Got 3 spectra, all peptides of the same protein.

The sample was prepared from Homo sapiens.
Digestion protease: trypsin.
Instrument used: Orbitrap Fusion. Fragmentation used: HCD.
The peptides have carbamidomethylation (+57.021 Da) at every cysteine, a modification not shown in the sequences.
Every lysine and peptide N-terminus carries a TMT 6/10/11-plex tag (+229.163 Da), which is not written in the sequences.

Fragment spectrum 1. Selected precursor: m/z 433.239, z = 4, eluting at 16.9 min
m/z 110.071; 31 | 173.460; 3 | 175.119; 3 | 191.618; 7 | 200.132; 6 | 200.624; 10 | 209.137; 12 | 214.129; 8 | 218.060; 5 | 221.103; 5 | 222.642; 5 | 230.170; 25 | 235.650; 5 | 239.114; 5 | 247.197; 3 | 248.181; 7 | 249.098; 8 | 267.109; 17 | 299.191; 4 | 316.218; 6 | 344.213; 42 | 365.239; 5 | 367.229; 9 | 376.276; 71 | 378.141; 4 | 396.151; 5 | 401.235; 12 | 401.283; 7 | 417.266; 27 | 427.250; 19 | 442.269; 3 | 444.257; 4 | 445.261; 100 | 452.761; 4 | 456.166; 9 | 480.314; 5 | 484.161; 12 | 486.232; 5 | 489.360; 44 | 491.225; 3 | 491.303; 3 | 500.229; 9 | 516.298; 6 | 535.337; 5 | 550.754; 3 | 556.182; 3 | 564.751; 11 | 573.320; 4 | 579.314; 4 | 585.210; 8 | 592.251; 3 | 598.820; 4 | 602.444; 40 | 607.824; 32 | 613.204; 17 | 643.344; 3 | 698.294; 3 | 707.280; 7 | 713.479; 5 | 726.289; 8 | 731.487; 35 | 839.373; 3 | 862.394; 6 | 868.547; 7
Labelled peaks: 110.071 [Imm-H], 218.060 [GC internal], 230.170 [cleaved tag], 239.114 [EH-CO internal], 249.098 [EH-H2O internal], 267.109 [EH internal], 316.218 [a1], 344.213 [b1], 376.276 [y1], 378.141 [EHE-H2O internal], 396.151 [EHE internal], 417.266 [a2], 427.250 [b2-H2O], 445.261 [b2], 484.161 [GCEH internal], 489.360 [y2], 491.225 [b7-H2O++], 500.229 [b7++], 516.298 [b3], 556.182 [CEHE internal], 564.751 [b8++], 573.320 [b4], 579.314 [y7++], 598.820 [y8-H2O++], 602.444 [y3], 607.824 [y8++], 643.344 [y9++], 713.479 [y4-H2O], 731.487 [y4], 862.394 [b6], 868.547 [y5]
Leading candidate: NTAGCEHELLK
Estimated probability: 99%
Other possibilities: none found

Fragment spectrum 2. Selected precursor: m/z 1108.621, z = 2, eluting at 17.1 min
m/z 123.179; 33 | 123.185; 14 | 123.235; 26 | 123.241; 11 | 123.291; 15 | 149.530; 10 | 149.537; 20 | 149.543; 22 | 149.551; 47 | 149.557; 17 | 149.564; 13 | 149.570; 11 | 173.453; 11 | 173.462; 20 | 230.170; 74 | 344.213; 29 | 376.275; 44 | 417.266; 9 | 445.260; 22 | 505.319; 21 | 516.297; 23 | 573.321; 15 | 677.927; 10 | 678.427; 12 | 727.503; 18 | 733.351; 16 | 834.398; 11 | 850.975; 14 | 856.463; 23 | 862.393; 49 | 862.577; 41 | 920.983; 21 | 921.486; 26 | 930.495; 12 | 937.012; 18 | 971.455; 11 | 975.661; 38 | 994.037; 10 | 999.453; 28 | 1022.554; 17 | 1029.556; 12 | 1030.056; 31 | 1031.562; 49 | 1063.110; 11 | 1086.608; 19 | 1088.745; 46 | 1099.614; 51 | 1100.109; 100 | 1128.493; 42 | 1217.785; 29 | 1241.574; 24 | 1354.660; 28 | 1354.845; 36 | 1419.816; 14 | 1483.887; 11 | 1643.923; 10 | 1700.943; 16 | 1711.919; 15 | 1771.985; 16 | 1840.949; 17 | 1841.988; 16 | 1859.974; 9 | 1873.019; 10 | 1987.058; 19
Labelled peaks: 230.170 [cleaved tag], 344.213 [b1], 376.275 [y1], 417.266 [a2], 445.260 [b2], 505.319 [y2], 516.297 [b3], 573.321 [b4], 677.927 [y7++], 678.427 [y7++ iso1], 733.351 [b5], 834.398 [a6], 850.975 [y10++], 856.463 [b11++], 862.393 [b6], 862.577 [y3], 920.983 [b12++], 921.486 [b12++ iso1], 937.012 [y12++], 971.455 [a7], 975.661 [y4], 999.453 [b7], 1088.745 [y5], 1099.614 [prec-H2O++], 1100.109 [prec-NH3++], 1128.493 [b8], 1217.785 [y6], 1241.574 [b9], 1354.660 [b10], 1354.845 [y7], 1483.887 [y8], 1643.923 [y9], 1700.943 [y10], 1711.919 [b11], 1771.985 [y11], 1840.949 [b12], 1873.019 [y12]
Leading candidate: NTAGCEHELLKEK
Estimated probability: 99%
Other possibilities: none found

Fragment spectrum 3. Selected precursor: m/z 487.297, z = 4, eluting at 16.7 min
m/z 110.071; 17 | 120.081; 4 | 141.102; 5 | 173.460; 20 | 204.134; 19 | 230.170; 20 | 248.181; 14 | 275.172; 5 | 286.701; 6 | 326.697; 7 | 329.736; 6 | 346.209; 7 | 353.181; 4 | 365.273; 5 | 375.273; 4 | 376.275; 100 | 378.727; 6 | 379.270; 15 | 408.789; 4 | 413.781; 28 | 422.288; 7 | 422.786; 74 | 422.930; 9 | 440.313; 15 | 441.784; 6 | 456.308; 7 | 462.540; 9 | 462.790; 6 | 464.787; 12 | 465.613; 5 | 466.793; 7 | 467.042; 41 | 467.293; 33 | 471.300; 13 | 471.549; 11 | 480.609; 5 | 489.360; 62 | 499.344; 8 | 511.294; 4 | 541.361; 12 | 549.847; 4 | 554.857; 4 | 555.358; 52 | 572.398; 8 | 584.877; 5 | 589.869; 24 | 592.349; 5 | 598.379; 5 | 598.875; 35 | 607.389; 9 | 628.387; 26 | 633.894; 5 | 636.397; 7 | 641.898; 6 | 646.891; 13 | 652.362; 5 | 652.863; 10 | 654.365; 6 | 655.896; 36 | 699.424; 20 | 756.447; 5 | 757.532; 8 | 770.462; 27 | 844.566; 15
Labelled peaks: 230.170 [cleaved tag], 329.736 [b2++], 353.181 [SPPA internal], 376.275 [y1], 379.270 [b3++], 413.781 [b4-H2O++], 422.786 [b4++], 471.300 [prec-CH4SO++++], 471.549 [prec-CH4SO++++ iso1], 489.360 [y2], 555.358 [b7++], 572.398 [y3-CH4SO], 589.869 [b8-H2O++], 598.875 [b8++], 636.397 [y3], 646.891 [b9-H2O++], 655.896 [b9++], 757.532 [b3], 844.566 [b4]
Leading candidate: KAVSPPASNM[Oxidation]LK
Estimated probability: 99%
Other possibilities: none found

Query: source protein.
Cysteine-rich secretory protein 2 (CRISP2, P16562).

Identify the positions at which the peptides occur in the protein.
KAVSPPASNMLK (49-60), NTAGCEHELLK (219-229), NTAGCEHELLKEK (219-231).

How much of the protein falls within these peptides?
Covered residues: 25/243 (10%).